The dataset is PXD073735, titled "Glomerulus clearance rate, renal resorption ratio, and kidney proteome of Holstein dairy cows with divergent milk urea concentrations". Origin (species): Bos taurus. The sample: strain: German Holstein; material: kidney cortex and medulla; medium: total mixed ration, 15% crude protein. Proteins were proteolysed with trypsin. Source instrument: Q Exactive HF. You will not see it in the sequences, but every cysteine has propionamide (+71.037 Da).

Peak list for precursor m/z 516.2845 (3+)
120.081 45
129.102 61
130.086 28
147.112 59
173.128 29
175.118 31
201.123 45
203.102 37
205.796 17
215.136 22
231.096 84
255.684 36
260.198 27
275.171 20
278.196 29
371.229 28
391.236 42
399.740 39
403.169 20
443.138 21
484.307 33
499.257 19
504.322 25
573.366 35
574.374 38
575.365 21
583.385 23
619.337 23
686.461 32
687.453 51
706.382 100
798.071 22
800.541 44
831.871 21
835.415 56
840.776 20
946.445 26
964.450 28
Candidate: LKEIVEESDIMLK
ID confidence: 99%
Theoretical neutral mass: 1545.8324 Da; Precursor error: -0.5 ppm; Intensity explained: 42%; Cleavages seen: 10 of 12; Observed mass: 1545.832 Da
Peak labels: y1-18 = 129.102, y1-17 = 130.086, y1 = 147.112, y2 = 260.198, b3 = 371.229, y3 = 391.236, b4 = 484.307, y4 = 504.322, b5 = 583.385, y5 = 619.337, y6 = 706.382, y7 = 835.415, y8-18 = 946.445, y8 = 964.450